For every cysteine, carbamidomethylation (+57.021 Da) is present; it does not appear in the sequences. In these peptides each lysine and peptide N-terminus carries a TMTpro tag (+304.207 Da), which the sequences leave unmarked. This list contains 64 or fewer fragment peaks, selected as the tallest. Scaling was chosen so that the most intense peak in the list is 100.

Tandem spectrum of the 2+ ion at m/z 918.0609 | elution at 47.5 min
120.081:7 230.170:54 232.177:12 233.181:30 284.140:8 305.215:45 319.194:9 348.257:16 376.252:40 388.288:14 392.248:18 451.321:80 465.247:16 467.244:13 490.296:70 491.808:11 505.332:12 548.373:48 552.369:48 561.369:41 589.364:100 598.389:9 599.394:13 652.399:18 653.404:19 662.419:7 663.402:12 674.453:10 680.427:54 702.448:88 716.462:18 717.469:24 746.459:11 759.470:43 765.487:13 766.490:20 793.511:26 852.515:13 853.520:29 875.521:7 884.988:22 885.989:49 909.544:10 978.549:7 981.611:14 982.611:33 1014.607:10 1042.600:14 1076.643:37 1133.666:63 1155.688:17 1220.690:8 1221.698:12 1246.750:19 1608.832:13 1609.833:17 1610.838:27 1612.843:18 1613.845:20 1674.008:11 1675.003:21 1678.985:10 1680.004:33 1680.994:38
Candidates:
#1 ANVIGPWIQTK	firm, 99%
Chemical formula: C73[13C]14H141N17[15N]4O21; Calculated monoisotopic mass: 1834.0962 Da; Intensity explained: 52%; Source protein: Alpha-actinin-1 (ACTN1, P12814); Protein's organism: Homo sapiens; Precursor neutral mass: 1834.107 Da; Peptide ends: one end was not made by the enzyme
Fragment annotation: int. PW (284.140) | tag ion (305.215) | a1 (348.257) | b1 (376.252) | y1 (451.321) | b2 (490.296) | y2 (552.369) | a3 (561.369) | b3 (589.364) | y3-18 (662.419) | y3-17 (663.402) | a4 (674.453) | y3 (680.427) | b4 (702.448) | b5 (759.470) | y4 (793.511) | precursor-17^2+ (909.544) | a7 (1014.607) | b7 (1042.600) | y6 (1076.643) | y7 (1133.666) | b8 (1155.688) | y8 (1246.750)

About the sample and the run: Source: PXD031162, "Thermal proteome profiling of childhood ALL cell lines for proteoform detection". Derived from Homo sapiens. Sample conditions: material: cells; health: childhood B cell precursor acute lymphoblastic leukemia; extract: soluble protein after heat treatment; fraction: 57. The protease used was trypsin. For these measurements the instrument was Q Exactive HF and fragmentation was done by HCD.